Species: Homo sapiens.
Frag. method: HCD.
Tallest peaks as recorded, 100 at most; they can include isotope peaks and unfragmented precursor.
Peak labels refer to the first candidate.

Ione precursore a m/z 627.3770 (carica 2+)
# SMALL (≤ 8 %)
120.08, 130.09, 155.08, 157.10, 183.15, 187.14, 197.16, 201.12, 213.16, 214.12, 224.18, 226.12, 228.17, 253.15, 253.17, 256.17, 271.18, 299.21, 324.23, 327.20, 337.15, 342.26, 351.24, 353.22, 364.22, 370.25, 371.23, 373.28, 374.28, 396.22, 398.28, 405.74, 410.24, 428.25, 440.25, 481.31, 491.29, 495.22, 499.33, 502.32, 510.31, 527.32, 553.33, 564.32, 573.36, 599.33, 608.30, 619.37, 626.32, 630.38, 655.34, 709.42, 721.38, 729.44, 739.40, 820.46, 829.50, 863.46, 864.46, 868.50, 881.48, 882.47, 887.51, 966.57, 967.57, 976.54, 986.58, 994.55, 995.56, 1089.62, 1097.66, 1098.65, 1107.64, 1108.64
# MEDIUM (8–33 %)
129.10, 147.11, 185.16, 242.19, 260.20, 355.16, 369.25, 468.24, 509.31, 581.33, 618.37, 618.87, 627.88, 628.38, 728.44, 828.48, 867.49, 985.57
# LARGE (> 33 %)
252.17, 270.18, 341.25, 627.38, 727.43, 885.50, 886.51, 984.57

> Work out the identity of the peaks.
- y1+, 147.11
- y2+, 260.20
- y3+, 373.28
- y4+, 502.32
- y5+, 573.36
- y6+, 630.38
- y7+, 727.43
- y7++, 364.22
- y8+, 828.48
- y9+, 885.50
- y10+, 984.57
- y11+, 1097.66
- b9+, 881.48
- b11+, 1107.64
- y1-H2O+, 129.10
- y1-NH3+, 130.09
- y2-H2O+, 242.19
- y7-H2O+, 709.42
- y8-H2O++, 405.74
- y9-H2O+, 867.49
- b10-H2O+, 976.54
- precursor-H2O++, 618.37
- precursor++, 627.38
- PG internal, 155.08
- VG internal, 157.10
- LV-CO internal, 185.16
- LV internal, 213.16
- PGA internal, 226.12
- LVG internal, 270.18
- PGAE internal, 355.16
- LVGT internal, 371.23
- PGAEL internal, 468.24
- PGAELL internal, 581.33
- LVG internal isotope, 271.18
- y3+ isotope, 374.28
- precursor-H2O++ isotope, 618.87
- precursor-H2O++ 2nd isotope, 619.37
- precursor++ isotope, 627.88
- precursor++ 2nd isotope, 628.38
- y7+ isotope, 728.44
- y7+ 2nd isotope, 729.44
- y9-H2O+ isotope, 868.50
- y9+ isotope, 886.51
- y9+ 2nd isotope, 887.51
- y10+ isotope, 985.57
- y10+ 2nd isotope, 986.58
- y11+ isotope, 1098.65
- b11+ isotope, 1108.64

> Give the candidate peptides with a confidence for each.
RLVGTPGAELLK
Match confidence: fairly confident, 90%
Other candidates: nothing close

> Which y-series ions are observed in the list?
y1, y2, y3, y4, y5, y6, y7, y8, y9, y10 and y11.